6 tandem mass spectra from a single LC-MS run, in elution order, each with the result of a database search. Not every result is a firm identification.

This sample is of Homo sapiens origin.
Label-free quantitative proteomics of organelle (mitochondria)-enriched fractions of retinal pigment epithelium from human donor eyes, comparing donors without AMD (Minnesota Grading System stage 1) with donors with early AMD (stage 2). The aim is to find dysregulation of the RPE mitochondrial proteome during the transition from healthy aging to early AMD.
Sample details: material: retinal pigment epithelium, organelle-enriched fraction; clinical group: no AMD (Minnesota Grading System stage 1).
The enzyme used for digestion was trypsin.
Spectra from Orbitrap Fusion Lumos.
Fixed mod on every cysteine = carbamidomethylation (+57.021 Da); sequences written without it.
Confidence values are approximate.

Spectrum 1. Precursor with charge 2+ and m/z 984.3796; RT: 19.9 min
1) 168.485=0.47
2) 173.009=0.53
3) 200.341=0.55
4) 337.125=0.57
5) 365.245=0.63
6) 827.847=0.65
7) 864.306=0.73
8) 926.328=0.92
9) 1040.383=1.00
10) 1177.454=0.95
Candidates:
- LQCTCQHNTCGGTCDR - weak
Assignments:
mz,ion
926.328,y8
1040.383,y9 +N
1177.454,y10 +H

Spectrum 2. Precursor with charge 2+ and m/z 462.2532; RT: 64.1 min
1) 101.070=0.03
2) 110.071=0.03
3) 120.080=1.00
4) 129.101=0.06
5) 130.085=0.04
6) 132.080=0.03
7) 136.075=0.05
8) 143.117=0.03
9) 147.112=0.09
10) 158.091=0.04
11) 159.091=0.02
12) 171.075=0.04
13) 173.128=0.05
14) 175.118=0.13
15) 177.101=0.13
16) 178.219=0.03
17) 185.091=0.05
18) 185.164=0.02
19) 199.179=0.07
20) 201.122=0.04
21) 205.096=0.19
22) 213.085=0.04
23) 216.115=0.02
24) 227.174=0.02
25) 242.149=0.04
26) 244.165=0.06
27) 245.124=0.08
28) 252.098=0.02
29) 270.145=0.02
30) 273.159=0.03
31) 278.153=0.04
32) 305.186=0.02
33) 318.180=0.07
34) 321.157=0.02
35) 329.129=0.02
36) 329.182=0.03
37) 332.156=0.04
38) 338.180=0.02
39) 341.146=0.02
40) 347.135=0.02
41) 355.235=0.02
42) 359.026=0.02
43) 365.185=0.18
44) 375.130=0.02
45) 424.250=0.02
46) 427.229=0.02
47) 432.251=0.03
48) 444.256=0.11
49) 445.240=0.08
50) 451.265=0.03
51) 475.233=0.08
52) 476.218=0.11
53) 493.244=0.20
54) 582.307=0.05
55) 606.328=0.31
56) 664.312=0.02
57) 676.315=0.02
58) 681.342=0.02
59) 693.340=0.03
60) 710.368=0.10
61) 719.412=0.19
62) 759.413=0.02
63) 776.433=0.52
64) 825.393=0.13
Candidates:
- FGLIQSMK - very strong
Assignments:
mz,ion
147.112,y1 +K
278.153,y2 +M
365.185,y3 +S
493.244,y4 +Q
606.328,y5 +I
719.412,y6 +L
776.433,y7 +G
205.096,b2 +FG
318.180,b3 +L
129.101,y1-18
130.085,y1-17
475.233,y4-18
476.218,y4-17
759.413,y7-17
177.101,a2
199.179,int. LI-28
227.174,int. LI
242.149,int. IQ
329.182,int. IQS
355.235,int. LIQ
101.070,imm Q
120.080,imm F

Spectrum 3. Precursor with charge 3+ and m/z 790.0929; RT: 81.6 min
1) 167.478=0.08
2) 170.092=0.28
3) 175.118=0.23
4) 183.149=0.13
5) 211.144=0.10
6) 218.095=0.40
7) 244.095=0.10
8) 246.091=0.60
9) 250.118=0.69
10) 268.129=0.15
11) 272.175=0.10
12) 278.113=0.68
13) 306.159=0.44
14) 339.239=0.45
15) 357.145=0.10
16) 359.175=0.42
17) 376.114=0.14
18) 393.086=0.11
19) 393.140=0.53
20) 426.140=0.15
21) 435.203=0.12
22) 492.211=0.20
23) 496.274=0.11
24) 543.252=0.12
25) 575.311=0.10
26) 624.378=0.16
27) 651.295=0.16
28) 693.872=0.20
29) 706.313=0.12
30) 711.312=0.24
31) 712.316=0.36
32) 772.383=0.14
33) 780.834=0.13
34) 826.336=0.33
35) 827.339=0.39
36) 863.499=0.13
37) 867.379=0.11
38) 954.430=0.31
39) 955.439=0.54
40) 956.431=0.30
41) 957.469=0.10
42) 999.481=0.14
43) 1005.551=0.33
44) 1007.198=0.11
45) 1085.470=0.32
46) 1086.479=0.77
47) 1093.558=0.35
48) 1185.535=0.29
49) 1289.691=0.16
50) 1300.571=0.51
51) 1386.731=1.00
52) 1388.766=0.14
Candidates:
- NMLPSTPLKPPVPNLHEDIQK - strong
Assignments:
mz,ion
1093.558,y9
1289.691,y11 +PV
1386.731,y12 +P
693.872,y12^2
1005.551,y18^2
246.091,b2 +NM
359.175,b3 +L
543.252,b5 +PS
218.095,a2
339.239,int. PLK
496.274,int. PSTPL
706.313,int. PNLHED

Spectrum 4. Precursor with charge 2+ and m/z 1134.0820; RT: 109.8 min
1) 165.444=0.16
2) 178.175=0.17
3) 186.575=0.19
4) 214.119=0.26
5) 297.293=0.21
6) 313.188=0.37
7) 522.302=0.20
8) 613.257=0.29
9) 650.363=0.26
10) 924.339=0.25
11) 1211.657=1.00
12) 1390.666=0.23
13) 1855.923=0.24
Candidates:
- NVVVACENGLPVHLDQSIFR - strong
Assignments:
mz,ion
522.302,y4
650.363,y5 +Q
1211.657,y10
1855.923,y16
214.119,b2 +NV
313.188,b3 +V

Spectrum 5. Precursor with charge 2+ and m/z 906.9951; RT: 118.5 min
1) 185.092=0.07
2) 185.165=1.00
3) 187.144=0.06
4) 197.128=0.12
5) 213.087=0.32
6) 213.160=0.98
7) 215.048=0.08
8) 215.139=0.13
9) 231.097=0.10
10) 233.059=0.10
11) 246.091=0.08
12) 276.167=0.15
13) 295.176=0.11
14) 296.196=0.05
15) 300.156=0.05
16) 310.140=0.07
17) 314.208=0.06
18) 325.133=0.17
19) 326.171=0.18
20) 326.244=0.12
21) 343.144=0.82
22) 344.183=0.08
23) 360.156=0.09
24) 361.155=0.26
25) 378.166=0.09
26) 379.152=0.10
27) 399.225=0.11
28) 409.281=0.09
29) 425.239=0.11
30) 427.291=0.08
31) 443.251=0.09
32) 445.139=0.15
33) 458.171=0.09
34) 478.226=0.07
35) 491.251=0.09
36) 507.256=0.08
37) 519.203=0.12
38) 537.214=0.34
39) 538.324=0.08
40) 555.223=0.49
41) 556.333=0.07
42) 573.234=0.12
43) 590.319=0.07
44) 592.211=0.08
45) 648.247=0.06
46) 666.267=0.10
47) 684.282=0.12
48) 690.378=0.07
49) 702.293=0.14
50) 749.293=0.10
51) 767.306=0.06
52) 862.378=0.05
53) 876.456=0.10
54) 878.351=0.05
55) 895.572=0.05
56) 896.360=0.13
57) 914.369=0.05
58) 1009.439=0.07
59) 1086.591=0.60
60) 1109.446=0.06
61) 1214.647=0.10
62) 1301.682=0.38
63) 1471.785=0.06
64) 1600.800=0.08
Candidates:
- IVEGISQPIWLVSDTR - very strong
Assignments:
mz,ion
276.167,y2 +TR
478.226,y4 +SD
690.378,y6 +LV
876.456,y7 +W
1086.591,y9 +PI
1214.647,y10 +Q
1301.682,y11 +S
1471.785,y13 +GI
213.160,b2 +IV
399.225,b4 +EG
185.165,a2
314.208,a3
300.156,int. EGI

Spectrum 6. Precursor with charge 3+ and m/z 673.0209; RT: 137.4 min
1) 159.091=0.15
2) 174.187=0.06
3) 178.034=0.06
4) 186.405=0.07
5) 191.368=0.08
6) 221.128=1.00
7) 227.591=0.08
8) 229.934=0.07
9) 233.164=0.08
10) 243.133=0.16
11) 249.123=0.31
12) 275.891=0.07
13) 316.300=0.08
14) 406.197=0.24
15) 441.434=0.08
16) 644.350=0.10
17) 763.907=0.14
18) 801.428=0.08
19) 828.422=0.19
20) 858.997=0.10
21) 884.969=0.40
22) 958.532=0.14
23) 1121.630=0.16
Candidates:
- TFLEYLEYEKDVLNIK - strong
Assignments:
mz,ion
763.907,y12^2
828.422,y13^2 +E
884.969,y14^2 +L
249.123,b2 +TF
221.128,a2
243.133,int. LE
406.197,int. LEY